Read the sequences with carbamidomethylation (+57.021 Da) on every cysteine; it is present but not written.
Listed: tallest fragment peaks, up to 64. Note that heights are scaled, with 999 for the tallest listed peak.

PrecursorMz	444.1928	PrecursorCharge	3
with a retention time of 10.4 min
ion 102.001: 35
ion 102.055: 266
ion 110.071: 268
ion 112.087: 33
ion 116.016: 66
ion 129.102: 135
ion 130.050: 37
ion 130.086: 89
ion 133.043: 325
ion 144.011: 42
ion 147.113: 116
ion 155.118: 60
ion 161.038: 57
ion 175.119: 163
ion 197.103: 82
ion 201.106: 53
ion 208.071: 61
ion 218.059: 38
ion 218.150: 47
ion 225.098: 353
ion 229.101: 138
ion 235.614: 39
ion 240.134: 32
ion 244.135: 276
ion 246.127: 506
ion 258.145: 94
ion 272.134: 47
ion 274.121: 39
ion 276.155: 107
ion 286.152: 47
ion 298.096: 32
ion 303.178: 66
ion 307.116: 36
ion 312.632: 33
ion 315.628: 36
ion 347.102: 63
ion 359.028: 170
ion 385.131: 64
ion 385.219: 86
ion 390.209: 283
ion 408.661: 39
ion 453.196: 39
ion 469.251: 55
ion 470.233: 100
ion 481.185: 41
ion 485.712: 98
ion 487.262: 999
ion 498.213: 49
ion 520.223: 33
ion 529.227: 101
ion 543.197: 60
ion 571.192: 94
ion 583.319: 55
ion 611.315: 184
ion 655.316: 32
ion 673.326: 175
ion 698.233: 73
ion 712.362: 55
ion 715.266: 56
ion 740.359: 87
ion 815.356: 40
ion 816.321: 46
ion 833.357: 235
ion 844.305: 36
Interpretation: CLSHCGEPSQR (confidence 0.99)
Modified residues: only the fixed ones | Precursor error: +0.9 ppm | Explained intensity: 67%
Identified fragments: 102.055 is imm. E | 110.071 is imm. H | 112.087 is imm. R-NH3 | 133.043 is a1 | 175.119 is y1 | 197.103 is int. SH-CO | 218.059 is int. CG | 225.098 is int. SH | 244.135 is y4^2 | 246.127 is a2 | 274.121 is b2 | 286.152 is y2-NH3 | 298.096 is int. HC | 303.178 is y2 | 347.102 is int. CGE | 385.131 is int. SHC | 390.209 is y3 | 469.251 is y4-H2O | 470.233 is y4-NH3 | 485.712 is y8^2 | 487.262 is y4 | 498.213 is b4 | 520.223 is y9-H2O^2 | 529.227 is y9^2 | 655.316 is y6-H2O | 673.326 is y6 | 715.266 is b6 | 833.357 is y7 | 844.305 is b7

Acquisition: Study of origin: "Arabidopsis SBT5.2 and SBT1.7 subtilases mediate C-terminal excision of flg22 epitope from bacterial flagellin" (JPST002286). The study sought Arabidopsis apoplastic proteases that cleave bacterial flagellin at the C-terminus of the flg22 epitope. Proteins secreted into submerged culture medium were separated by native two-dimensional electrophoresis, active gel pieces were found with a fluorescence-quenching substrate and identified by in-gel digestion proteomics. Flagellin digests made with medium from wild-type and subtilase mutant plants were compared, and the leaf apoplast proteome was compared with the submerged culture medium proteome. Experimental condition: organism: Arabidopsis thaliana; strain: Columbia; material: leaf apoplastic fluid; genotype: wild type; extract: Lys-C/trypsin digest. Proteins were cut into peptides with trypsin. MS2 spectra: HCD, acquired on Q Exactive.